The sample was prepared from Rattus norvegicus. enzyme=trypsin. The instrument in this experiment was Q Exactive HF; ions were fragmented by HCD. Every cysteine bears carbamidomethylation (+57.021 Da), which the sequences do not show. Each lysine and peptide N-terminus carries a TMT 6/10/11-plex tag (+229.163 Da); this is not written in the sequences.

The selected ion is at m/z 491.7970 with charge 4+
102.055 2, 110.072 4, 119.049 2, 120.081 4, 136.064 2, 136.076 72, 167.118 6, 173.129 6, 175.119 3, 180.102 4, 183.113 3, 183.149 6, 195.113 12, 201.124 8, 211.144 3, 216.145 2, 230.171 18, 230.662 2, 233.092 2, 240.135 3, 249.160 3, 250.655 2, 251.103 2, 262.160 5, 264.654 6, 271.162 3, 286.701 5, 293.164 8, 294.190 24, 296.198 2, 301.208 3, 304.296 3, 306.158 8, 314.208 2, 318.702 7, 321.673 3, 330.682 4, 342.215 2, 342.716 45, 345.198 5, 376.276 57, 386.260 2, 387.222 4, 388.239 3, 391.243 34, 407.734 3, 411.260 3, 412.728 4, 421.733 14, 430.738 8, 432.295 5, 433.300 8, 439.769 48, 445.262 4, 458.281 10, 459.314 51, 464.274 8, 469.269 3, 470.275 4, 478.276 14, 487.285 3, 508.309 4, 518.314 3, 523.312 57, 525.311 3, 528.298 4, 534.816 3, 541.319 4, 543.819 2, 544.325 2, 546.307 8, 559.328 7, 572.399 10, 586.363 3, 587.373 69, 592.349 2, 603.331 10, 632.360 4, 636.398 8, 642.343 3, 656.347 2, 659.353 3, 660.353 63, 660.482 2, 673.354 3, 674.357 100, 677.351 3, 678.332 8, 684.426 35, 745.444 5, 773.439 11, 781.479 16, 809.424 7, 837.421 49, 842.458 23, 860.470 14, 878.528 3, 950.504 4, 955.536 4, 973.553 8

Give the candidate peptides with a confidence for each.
{"ASGTGGLSLLPPPPGGK": "99%"}

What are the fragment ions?
mz,ion
167.12,internal PP-CO
173.13,internal LS-CO
183.11,internal LS-H2O
183.15,internal LP-CO
195.11,internal PP
201.12,internal LS
211.14,internal LP
230.17,tag ion
294.19,y4^2+
296.20,internal LSL-H2O
301.21,b1
314.21,internal LSL
342.72,y5^2+
376.28,y1
388.24,b2
391.24,y6^2+
411.26,internal SLLP
433.30,y2
439.77,y7^2+
445.26,b3
518.31,a4
528.30,b4-H2O
546.31,b4
587.37,y4
603.33,b5
632.36,a6
642.34,b6-H2O
660.35,b6
684.43,y5
745.44,a7
773.44,b7
781.48,y6
842.46,b8-H2O
860.47,b8
878.53,y7
955.54,b9-H2O
973.55,b9

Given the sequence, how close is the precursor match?
The calculated value is m/z 491.7950, and the resulting error is +4.1 ppm.

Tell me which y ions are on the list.
y1, y2, y4, y5, y6 and y7.